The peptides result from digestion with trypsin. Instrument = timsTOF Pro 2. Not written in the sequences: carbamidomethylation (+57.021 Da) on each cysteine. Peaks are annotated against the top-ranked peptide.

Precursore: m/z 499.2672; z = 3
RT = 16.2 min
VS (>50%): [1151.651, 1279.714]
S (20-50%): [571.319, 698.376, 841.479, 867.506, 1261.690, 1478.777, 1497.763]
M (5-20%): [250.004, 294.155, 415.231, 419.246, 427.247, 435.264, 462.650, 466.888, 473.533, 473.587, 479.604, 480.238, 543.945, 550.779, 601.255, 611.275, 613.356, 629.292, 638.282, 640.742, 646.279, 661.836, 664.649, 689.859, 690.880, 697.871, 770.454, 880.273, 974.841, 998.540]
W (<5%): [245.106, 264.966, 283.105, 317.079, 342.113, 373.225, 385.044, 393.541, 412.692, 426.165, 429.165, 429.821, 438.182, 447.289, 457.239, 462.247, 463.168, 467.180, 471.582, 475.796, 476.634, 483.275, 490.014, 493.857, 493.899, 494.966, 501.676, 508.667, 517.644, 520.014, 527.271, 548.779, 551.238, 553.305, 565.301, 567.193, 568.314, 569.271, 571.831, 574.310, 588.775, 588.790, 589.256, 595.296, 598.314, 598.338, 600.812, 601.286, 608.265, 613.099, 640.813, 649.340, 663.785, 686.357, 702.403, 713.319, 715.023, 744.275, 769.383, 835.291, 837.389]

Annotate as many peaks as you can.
{"1279.714": "y12", "1151.651": "y11", "1261.690": "y12-H2O", "571.319": "y5", "867.506": "y8", "698.376": "y13^2+ 13C", "697.871": "y13^2+", "629.292": "b6", "770.454": "y7", "611.275": "b6-H2O", "568.314": "b11^2+", "457.239": "y4-NH3", "553.305": "y5-H2O"}

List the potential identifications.
TDQGNLPAKPIGER 99%

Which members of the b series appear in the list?
b6 and b11.